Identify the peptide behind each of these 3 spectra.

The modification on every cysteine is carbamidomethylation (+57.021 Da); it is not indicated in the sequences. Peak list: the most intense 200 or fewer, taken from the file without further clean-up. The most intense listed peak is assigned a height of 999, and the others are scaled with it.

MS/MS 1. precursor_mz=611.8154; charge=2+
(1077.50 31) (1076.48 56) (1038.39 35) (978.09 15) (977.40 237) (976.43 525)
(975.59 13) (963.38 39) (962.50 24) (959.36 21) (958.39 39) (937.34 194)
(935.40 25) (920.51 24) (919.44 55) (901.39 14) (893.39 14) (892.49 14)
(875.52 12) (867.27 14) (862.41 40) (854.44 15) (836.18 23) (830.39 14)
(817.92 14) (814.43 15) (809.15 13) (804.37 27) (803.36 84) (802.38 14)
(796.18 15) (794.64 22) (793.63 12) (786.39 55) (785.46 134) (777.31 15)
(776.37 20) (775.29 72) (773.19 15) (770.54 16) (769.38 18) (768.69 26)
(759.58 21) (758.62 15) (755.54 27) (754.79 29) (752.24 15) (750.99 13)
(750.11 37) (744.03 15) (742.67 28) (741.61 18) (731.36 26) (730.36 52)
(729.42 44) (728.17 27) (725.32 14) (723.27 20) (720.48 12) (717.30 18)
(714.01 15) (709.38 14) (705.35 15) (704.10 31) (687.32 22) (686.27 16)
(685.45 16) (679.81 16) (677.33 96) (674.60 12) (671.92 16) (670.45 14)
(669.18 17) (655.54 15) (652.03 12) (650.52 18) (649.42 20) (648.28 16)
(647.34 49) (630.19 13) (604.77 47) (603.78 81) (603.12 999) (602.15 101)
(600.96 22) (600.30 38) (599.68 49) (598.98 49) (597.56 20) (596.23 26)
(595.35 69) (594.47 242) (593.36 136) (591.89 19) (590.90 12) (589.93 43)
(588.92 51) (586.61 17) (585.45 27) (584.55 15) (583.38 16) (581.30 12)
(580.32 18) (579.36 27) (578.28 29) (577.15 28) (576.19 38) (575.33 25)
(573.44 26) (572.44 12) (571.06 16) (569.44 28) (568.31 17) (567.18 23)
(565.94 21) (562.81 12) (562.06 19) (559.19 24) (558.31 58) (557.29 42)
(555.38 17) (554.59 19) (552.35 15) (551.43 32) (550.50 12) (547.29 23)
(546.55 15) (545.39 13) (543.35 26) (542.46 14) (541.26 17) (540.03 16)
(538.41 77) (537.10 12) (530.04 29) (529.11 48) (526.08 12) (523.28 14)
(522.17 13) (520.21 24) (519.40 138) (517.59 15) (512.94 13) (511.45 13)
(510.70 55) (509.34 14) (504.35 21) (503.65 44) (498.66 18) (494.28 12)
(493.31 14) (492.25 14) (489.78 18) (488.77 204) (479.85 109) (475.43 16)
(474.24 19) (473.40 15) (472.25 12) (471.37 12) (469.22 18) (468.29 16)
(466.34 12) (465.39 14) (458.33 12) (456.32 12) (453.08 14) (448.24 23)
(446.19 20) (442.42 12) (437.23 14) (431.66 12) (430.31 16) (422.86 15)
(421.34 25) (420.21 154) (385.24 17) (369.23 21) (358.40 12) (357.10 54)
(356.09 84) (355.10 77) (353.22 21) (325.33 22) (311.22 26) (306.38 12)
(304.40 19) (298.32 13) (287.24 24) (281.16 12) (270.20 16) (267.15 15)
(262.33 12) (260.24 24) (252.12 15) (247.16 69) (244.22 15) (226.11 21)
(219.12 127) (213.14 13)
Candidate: FVGGSQQVCLK
Posterior probability: 0.99
Ion assignments:
a2 219.12
b2 247.16
y2 260.24
y3 420.21
y3 isotope 421.34
b5 448.24
y9-H2O++ 479.85
y9++ 488.77
y4 519.40
y4 isotope 520.21
b6-H2O 558.31
b6 576.19
precursor-H2O++ 603.12
precursor-NH3++ 603.78
y5 647.34
y5 isotope 648.28
b7-NH3 687.32
b8-H2O 785.46
b8 803.36
b8 isotope 804.37
y7 862.41
y8 919.44
y8 isotope 920.51
b9 963.38
y9 976.43
y9 isotope 977.40
b10 1076.48
b10 isotope 1077.50

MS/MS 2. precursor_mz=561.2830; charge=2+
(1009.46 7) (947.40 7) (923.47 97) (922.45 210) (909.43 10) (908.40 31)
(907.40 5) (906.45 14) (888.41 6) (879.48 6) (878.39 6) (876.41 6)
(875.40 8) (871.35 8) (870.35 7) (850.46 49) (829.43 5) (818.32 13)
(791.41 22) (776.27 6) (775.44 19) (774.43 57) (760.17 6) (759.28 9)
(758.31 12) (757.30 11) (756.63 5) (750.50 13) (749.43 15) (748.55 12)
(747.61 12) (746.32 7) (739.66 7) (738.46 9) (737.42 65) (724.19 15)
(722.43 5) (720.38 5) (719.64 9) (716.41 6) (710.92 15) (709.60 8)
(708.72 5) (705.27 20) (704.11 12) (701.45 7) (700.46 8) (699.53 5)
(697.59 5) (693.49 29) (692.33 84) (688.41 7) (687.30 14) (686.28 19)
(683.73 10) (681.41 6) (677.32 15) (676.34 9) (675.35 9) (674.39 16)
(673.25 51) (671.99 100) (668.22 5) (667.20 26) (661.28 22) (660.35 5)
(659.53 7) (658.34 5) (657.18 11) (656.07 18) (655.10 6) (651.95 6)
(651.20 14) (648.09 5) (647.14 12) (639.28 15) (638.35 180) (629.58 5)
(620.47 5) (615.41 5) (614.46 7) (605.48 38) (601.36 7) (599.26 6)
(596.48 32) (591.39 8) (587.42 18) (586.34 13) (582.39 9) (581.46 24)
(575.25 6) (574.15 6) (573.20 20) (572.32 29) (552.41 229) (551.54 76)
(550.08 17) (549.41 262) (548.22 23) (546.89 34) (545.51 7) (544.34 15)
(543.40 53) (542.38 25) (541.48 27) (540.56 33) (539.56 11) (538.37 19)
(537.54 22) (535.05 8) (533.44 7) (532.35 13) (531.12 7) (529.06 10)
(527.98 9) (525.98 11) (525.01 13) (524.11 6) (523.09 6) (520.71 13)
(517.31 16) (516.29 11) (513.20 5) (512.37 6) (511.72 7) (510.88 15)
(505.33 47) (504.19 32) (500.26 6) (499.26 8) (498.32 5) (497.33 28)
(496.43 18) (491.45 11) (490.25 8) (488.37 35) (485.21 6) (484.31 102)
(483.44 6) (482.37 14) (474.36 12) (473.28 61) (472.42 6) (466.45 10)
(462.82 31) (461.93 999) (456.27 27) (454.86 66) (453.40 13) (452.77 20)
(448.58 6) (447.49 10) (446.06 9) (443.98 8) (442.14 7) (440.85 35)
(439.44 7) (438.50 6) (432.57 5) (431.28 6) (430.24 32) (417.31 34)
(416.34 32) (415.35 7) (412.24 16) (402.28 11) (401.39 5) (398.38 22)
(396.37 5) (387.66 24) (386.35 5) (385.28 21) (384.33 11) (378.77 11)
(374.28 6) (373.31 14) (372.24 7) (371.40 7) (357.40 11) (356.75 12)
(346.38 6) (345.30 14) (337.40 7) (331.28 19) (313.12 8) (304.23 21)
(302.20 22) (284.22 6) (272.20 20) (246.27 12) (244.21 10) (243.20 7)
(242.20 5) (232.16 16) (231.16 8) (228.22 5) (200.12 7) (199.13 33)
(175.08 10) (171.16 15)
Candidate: AGSDVQFIER
Posterior probability: 0.90
Ion assignments:
y2 304.23
y3 417.31
b5 430.24
b5 isotope 431.28
y8++ 497.33
precursor-H2O++ 552.41
y5 692.33
y5 isotope 693.49
y6-NH3 774.43
y6-NH3 isotope 775.44
y6 791.41

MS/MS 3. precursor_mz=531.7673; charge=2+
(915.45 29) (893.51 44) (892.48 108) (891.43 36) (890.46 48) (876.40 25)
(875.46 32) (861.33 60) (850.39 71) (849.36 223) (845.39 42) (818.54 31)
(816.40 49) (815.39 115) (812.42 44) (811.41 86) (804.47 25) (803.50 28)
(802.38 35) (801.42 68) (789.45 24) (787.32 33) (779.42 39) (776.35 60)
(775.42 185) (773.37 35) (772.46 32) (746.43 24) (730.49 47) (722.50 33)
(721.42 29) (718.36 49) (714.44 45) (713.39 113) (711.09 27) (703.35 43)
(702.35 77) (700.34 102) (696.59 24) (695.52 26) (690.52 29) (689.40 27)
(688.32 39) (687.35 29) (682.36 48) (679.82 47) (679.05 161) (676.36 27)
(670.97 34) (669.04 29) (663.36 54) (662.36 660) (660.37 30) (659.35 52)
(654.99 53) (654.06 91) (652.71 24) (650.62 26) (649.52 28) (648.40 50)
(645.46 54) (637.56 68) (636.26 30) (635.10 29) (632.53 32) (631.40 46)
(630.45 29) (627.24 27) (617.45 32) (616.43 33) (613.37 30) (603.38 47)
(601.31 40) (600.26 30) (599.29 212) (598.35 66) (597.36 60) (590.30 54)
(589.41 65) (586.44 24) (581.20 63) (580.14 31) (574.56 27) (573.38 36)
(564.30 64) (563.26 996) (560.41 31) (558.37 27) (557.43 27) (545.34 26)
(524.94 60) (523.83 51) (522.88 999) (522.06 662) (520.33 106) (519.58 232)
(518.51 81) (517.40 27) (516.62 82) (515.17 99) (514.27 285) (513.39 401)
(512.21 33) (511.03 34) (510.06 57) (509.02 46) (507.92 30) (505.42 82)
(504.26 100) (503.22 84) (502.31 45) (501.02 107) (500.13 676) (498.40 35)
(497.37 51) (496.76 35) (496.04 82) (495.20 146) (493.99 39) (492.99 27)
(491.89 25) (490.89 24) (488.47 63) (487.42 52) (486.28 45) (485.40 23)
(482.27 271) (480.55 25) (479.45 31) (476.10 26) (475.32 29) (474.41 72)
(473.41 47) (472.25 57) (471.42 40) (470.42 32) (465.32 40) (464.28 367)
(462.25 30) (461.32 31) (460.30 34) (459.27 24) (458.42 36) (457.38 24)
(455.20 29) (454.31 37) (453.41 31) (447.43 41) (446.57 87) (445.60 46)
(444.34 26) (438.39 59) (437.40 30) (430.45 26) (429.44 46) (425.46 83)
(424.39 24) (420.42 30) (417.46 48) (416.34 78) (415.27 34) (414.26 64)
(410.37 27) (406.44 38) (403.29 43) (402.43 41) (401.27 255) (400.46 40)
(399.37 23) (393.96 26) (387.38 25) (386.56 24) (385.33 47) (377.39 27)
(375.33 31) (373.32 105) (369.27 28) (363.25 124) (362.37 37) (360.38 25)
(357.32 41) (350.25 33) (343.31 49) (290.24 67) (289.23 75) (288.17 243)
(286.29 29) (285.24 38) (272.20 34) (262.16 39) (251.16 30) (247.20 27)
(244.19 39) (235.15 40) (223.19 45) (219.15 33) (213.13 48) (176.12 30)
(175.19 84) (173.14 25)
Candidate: DGDLVVTSEK
Posterior probability: 0.99
Ion assignments:
b3 288.17
y3 363.25
b4 401.27
b4 isotope 402.43
y4 464.28
y4 isotope 465.32
b5-H2O 482.27
b5 500.13
b5 isotope 501.02
precursor-H2O++ 522.88
y5 563.26
y5 isotope 564.30
b6 599.29
b6 isotope 600.26
y6 662.36
y6 isotope 663.36
b7-H2O 682.36
b7 700.34
y7 775.42
y7 isotope 776.35
b8 787.32
y8 890.46

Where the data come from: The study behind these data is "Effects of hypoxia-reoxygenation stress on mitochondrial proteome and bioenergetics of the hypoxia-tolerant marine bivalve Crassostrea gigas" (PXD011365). Derived from Magallana gigas. Recorded for this sample: material: gill mitochondria; extract: phosphoprotein-enriched mitochondrial proteins. Digestion was done with trypsin. MS2 resolution: low (0.5 m/z tolerance).